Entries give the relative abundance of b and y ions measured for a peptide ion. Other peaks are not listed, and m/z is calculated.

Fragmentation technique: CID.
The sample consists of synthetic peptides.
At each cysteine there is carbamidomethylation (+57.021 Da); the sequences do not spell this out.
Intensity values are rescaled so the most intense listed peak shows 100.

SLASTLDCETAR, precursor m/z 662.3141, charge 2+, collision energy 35
201.12 = 8 = b2
246.16 = 7 = y2
272.16 = 15 = b3
347.20 = 11 = y3
359.19 = 7 = b4
376.16 = 1 = y6^2
432.70 = 2 = y7^2
460.24 = 5 = b5
476.25 = 10 = y4
483.22 = 5 = y8^2
526.74 = 8 = y9^2
562.26 = 52 = y10^2
573.32 = 16 = b6
618.80 = 3 = y11^2
636.28 = 31 = y5
688.35 = 9 = b7
751.30 = 100 = y6
848.38 = 3 = b8
864.39 = 55 = y7
965.44 = 33 = y8
977.42 = 5 = b9
1052.47 = 40 = y9
1078.47 = 5 = b10
1123.50 = 25 = y10
1149.51 = 3 = b11
1236.59 = 1 = y11

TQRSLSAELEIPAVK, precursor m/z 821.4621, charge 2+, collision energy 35
246.18 = 2 = y2
317.22 = 2 = y3
385.24 = 1 = y7^2
386.21 = 3 = b3
414.27 = 48 = y4
437.22 = 1 = b8^2
449.77 = 1 = y8^2
473.25 = 2 = b4
485.28 = 1 = y9^2
493.77 = 3 = b9^2
527.36 = 16 = y5
558.29 = 10 = b10^2
585.34 = 1 = y11^2
586.33 = 3 = b5
614.83 = 3 = b11^2
656.40 = 7 = y6
663.36 = 2 = b12^2
673.36 = 3 = b6
698.88 = 4 = b13^2
706.91 = 4 = y13^2
744.40 = 6 = b7
748.41 = 7 = b14^2
769.48 = 8 = y7
770.94 = 3 = y14^2
873.44 = 11 = b8
898.52 = 3 = y8
969.56 = 2 = y9
986.53 = 7 = b9
1056.59 = 3 = y10
1115.57 = 62 = b10
1169.68 = 2 = y11
1228.65 = 100 = b11
1256.71 = 5 = y12
1325.71 = 1 = b12
1396.74 = 7 = b13
1412.81 = 1 = y13
1495.81 = 12 = b14

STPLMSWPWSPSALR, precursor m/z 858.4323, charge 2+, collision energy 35
286.14 = 1 = b3
288.20 = 1 = y2
359.24 = 1 = y3
399.22 = 1 = b4
446.27 = 1 = y4
530.26 = 3 = b5
543.32 = 17 = y5
550.29 = 1 = y9^2
617.30 = 3 = b6
630.36 = 9 = y6
659.32 = 1 = y11^2
764.39 = 88 = y13^2
803.38 = 16 = b7
814.92 = 1 = y14^2
816.44 = 3 = y7
900.43 = 1 = b8
913.49 = 100 = y8
1086.51 = 3 = b9
1099.57 = 20 = y9
1173.54 = 9 = b10
1186.60 = 20 = y10
1270.59 = 1 = b11
1317.64 = 6 = y11
1357.62 = 1 = b12
1428.66 = 1 = b13
1430.72 = 1 = y12
1527.78 = 1 = y13
1541.75 = 2 = b14

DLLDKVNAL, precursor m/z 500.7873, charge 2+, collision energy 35
203.14 = 8 = y2
229.12 = 54 = b2
317.18 = 5 = y3
330.19 = 1 = y6^2
342.20 = 26 = b3
386.73 = 11 = y7^2
399.72 = 1 = b7^2
416.25 = 3 = y4
435.24 = 29 = b8^2
457.23 = 7 = b4
544.35 = 9 = y5
585.32 = 4 = b5
659.37 = 66 = y6
684.39 = 10 = b6
772.46 = 100 = y7
798.44 = 15 = b7
869.47 = 32 = b8
885.54 = 1 = y8

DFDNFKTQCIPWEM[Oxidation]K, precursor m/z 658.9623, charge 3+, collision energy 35
212.10 = 1 = y3^2
263.10 = 5 = b2
294.15 = 1 = y2
305.14 = 1 = y4^2
353.67 = 19 = y5^2
378.13 = 4 = b3
384.17 = 1 = b6^2
410.21 = 2 = y6^2
423.19 = 1 = y3
434.70 = 1 = b7^2
490.22 = 5 = y7^2
492.17 = 3 = b4
498.72 = 3 = b8^2
554.25 = 2 = y8^2
578.74 = 17 = b9^2
604.78 = 5 = y9^2
609.27 = 4 = y4
635.28 = 36 = b10^2
639.24 = 14 = b5
668.82 = 9 = y10^2
683.81 = 2 = b11^2
706.32 = 100 = y5
742.36 = 16 = y11^2
767.34 = 3 = b6
776.85 = 1 = b12^2
799.38 = 19 = y12^2
819.41 = 6 = y6
841.37 = 2 = b13^2
856.89 = 79 = y13^2
868.38 = 2 = b7
914.89 = 3 = b14^2
930.43 = 1 = y14^2
979.44 = 6 = y7
996.44 = 2 = b8
1156.47 = 4 = b9
1208.54 = 1 = y9
1269.56 = 6 = b10

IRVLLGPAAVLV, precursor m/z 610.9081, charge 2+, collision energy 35
231.17 = 11 = y2
270.19 = 1 = b2
330.24 = 2 = y3
369.26 = 1 = b3
375.26 = 1 = b7^2
401.28 = 1 = y4
410.77 = 1 = b8^2
446.29 = 16 = b9^2
472.31 = 1 = y5
482.34 = 12 = b4
495.83 = 81 = b10^2
552.37 = 100 = b11^2
554.37 = 1 = y11^2
569.37 = 2 = y6
595.43 = 8 = b5
626.39 = 6 = y7
652.45 = 3 = b6
739.47 = 2 = y8
820.54 = 4 = b8
852.56 = 1 = y9
891.58 = 14 = b9
951.62 = 2 = y10
990.65 = 47 = b10
1103.73 = 1 = b11
1107.72 = 1 = y11

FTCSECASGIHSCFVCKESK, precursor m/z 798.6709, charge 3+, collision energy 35
234.14 = 1 = y2
246.14 = 1 = y4^2
249.12 = 3 = b2
326.16 = 1 = y5^2
363.19 = 2 = y3
409.15 = 3 = b3
449.23 = 1 = y7^2
491.28 = 1 = y4
496.19 = 2 = b4
529.24 = 1 = y8^2
572.76 = 4 = y9^2
625.23 = 5 = b5
641.29 = 9 = y10^2
651.31 = 3 = y5
669.27 = 2 = b12^2
697.83 = 4 = y11^2
726.34 = 14 = y12^2
749.28 = 1 = b13^2
769.86 = 29 = y13^2
805.38 = 3 = y14^2
822.82 = 1 = b14^2
856.30 = 2 = b7
885.39 = 52 = y15^2
897.45 = 2 = y7
943.33 = 3 = b8
949.91 = 33 = y16^2
952.37 = 3 = b16^2
993.43 = 81 = y17^2
1016.41 = 2 = b17^2
1057.48 = 2 = y8
1073.44 = 100 = y18^2
1080.93 = 13 = b18^2
1113.43 = 2 = b10
1123.97 = 10 = y19^2
1124.45 = 10 = b19^2
1144.51 = 2 = y9
1250.49 = 1 = b11
1281.57 = 1 = y10
1337.52 = 1 = b12
1394.66 = 1 = y11
1451.68 = 1 = y12
1497.56 = 1 = b13
1538.71 = 1 = y13
1644.62 = 1 = b14

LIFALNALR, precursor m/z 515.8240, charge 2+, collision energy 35
175.12 = 3 = y1
227.18 = 28 = b2
288.20 = 5 = y2
293.69 = 1 = y5^2
329.21 = 3 = y6^2
359.24 = 5 = y3
374.24 = 8 = b3
402.74 = 24 = y7^2
445.28 = 12 = b4
459.28 = 2 = y8^2
473.28 = 21 = y4
558.36 = 10 = b5
586.37 = 19 = y5
657.40 = 16 = y6
672.41 = 2 = b6
743.45 = 3 = b7
804.47 = 100 = y7
856.53 = 3 = b8
917.56 = 1 = y8

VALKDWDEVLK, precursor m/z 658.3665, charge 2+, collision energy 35
260.20 = 9 = y2
264.16 = 1 = b5^2
284.20 = 4 = b3
302.17 = 1 = y5^2
357.20 = 3 = b6^2
359.27 = 7 = y3
395.21 = 1 = y6^2
412.29 = 3 = b4
414.72 = 1 = b7^2
479.24 = 1 = b8^2
488.31 = 42 = y4
516.77 = 32 = y8^2
527.32 = 15 = b5
528.77 = 6 = b9^2
573.31 = 45 = y9^2
585.31 = 1 = b10^2
603.33 = 8 = y5
608.83 = 37 = y10^2
713.40 = 4 = b6
789.41 = 33 = y6
828.43 = 35 = b7
904.44 = 100 = y7
957.47 = 13 = b8
1032.54 = 31 = y8
1056.54 = 20 = b9
1145.62 = 12 = y9
1169.62 = 15 = b10
1216.66 = 1 = y10

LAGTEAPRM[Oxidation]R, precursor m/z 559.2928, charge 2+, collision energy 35
175.12 = 22 = y1
185.13 = 13 = b2
242.15 = 11 = b3
322.15 = 7 = y2
323.68 = 100 = y5^2
343.20 = 15 = b4
388.20 = 7 = y6^2
467.23 = 77 = y8^2
472.24 = 28 = b9^2
472.24 = 28 = b5
478.26 = 4 = y3
502.75 = 36 = y9^2
543.28 = 41 = b6
575.31 = 29 = y4
646.35 = 39 = y5
775.39 = 9 = y6
796.43 = 21 = b8
876.44 = 1 = y7
933.46 = 6 = y8
943.47 = 33 = b9
1004.49 = 2 = y9

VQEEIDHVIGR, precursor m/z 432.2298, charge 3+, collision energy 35
173.12 = 1 = y3^2
175.12 = 1 = y1
222.65 = 1 = y4^2
228.13 = 18 = b2
232.14 = 2 = y2
291.18 = 4 = y5^2
345.22 = 6 = y3
348.69 = 3 = y6^2
357.18 = 2 = b3
405.24 = 6 = y7^2
444.29 = 3 = y4
469.76 = 8 = y8^2
475.73 = 2 = b8^2
486.22 = 1 = b4
532.27 = 1 = b9^2
534.28 = 100 = y9^2
581.35 = 3 = y5
598.31 = 15 = y10^2
599.30 = 12 = b5
696.38 = 1 = y6
714.33 = 1 = b6
809.46 = 1 = y7
851.39 = 1 = b7
938.51 = 1 = y8
950.46 = 1 = b8
1067.55 = 1 = y9

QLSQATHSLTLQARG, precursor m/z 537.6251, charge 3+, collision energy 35
152.09 = 1 = y3^2
216.12 = 6 = y4^2
232.14 = 4 = y2
242.15 = 10 = b2
272.66 = 11 = y5^2
303.18 = 30 = y3
323.19 = 15 = y6^2
329.18 = 2 = b3
379.73 = 2 = y7^2
383.70 = 4 = b7^2
423.25 = 7 = y8^2
427.21 = 3 = b8^2
431.24 = 72 = y4
457.24 = 9 = b4
483.75 = 20 = b9^2
491.78 = 19 = y9^2
528.28 = 37 = b5
534.28 = 1 = b10^2
542.30 = 2 = y10^2
544.32 = 40 = y5
577.82 = 43 = y11^2
590.82 = 5 = b11^2
629.33 = 1 = b6
641.85 = 10 = y12^2
645.37 = 76 = y6
654.85 = 4 = b12^2
685.36 = 100 = y13^2
690.37 = 2 = b13^2
741.90 = 7 = y14^2
758.45 = 12 = y7
766.38 = 1 = b7
768.42 = 1 = b14^2
845.48 = 16 = y8
853.42 = 1 = b8
966.50 = 2 = b9
982.54 = 1 = y9
1067.55 = 1 = b10
1083.59 = 1 = y10
1180.63 = 1 = b11
1369.72 = 1 = y13

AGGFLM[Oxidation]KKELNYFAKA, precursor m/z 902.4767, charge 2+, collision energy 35
289.19 = 3 = y3
333.16 = 4 = b4
425.24 = 3 = b8^2
436.26 = 7 = y4
446.24 = 7 = b5
478.25 = 1 = y8^2
542.30 = 1 = y9^2
546.30 = 2 = b10^2
593.28 = 5 = b6
599.32 = 7 = y5
603.32 = 3 = b11^2
606.34 = 1 = y10^2
679.86 = 5 = y11^2
684.85 = 3 = b12^2
713.36 = 10 = y6
721.37 = 9 = b7
736.40 = 8 = y12^2
758.39 = 14 = b13^2
793.91 = 40 = b14^2
809.94 = 6 = y13^2
826.45 = 75 = y7
838.45 = 7 = y14^2
849.47 = 16 = b8
857.95 = 100 = b15^2
866.96 = 17 = y15^2
955.49 = 13 = y8
978.51 = 9 = b9
1083.58 = 21 = y9
1091.59 = 11 = b10
1205.63 = 10 = b11
1211.68 = 12 = y10
1358.71 = 5 = y11
1368.70 = 11 = b12
1471.80 = 2 = y12
1515.77 = 9 = b13
1586.80 = 10 = b14
1618.87 = 1 = y13